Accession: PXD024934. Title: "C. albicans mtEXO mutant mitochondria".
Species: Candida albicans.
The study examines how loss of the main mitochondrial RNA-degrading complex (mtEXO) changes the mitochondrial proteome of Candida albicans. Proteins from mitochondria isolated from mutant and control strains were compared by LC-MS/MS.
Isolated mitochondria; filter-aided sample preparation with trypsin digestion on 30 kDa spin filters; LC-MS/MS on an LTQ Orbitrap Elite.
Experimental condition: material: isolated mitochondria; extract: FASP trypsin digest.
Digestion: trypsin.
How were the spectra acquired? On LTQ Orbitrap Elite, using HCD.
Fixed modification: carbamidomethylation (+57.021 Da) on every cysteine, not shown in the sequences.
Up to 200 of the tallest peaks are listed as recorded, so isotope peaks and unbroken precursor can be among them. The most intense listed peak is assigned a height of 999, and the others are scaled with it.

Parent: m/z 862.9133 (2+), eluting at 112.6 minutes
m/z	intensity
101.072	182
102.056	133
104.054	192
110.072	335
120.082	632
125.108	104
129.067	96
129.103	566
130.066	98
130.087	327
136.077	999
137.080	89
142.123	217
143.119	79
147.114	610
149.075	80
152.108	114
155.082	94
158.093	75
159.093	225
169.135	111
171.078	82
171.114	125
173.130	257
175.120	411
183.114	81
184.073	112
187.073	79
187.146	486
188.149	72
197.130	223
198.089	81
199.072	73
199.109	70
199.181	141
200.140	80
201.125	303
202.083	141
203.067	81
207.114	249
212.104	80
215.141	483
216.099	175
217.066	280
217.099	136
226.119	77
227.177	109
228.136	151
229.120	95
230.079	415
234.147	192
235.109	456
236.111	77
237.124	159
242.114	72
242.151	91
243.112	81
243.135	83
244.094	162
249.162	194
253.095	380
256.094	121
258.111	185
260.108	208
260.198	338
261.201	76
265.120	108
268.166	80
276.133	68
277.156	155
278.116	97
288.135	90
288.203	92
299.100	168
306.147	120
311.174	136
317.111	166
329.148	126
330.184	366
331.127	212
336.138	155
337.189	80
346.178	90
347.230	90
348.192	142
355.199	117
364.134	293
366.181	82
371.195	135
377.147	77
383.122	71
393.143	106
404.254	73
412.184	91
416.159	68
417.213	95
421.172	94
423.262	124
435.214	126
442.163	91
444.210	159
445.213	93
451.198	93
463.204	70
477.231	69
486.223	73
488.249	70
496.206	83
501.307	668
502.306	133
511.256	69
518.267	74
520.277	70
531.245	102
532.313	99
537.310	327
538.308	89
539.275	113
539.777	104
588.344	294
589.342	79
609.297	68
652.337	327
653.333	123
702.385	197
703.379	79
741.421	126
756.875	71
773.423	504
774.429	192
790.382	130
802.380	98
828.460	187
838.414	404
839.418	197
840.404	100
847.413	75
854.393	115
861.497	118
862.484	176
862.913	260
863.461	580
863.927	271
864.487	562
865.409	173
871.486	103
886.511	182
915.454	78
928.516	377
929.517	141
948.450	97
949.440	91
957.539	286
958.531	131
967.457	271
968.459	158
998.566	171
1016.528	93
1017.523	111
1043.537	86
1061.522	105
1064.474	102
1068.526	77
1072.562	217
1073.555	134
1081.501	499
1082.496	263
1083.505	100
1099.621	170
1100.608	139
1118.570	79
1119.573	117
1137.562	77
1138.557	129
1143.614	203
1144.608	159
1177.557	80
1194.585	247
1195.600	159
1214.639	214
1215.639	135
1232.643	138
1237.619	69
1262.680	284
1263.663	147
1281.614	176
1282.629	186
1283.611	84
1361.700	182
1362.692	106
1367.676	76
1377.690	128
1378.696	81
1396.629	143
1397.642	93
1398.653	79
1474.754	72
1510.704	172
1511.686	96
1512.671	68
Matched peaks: 147.114 y1, 260.198 y2, 423.262 y3, 537.310 y4, 652.337 y5, 838.414 y6, 967.457 y7, 1081.501 y8, 1194.585 y9, 1281.614 y10, 1510.704 y12, 215.141 b2, 444.210 b4, 531.245 b5, 129.103 y1-H2O, 130.087 y1-NH3, 520.277 y4-NH3, 949.440 y7-H2O, 1064.474 y8-NH3, 1177.557 y9-NH3, 197.130 b2-H2O, 311.174 b3-H2O, 187.146 a2, 854.393 p-NH3 2+, 862.913 p 2+, 299.100 int. NDS-H2O, 317.111 int. NDS, 331.127 int. TND, 393.143 int. DNY, 416.159 int. WDN, 102.056 immonium E, 136.077 immonium Y, 159.093 immonium W, 137.080 immonium Y M+1, 188.149 a2 M+1, 261.201 y2 M+1, 445.213 b4 M+1, 538.308 y4 M+1, 839.418 y6 M+1, 968.459 y7 M+1, 1082.496 y8 M+1, 1083.505 y8 M+2
Ranked matches: {"LTNDSLNEWDNYLK": 0.99}
Modified residues: none
Chemical formula: C76H113N19O27
Calculated monoisotopic mass: 1723.8053 Da
Precursor mass error: +3.9 ppm
Explained intensity: 29%
Source protein: Outer spore wall assembly protein SHE10 (CAALFM_CR05030WA, A0A1D8PSW7)
Species: Candida albicans
Measured neutral mass: 1723.812 Da
Residues the ladder does not order: L1-T2, N3-D4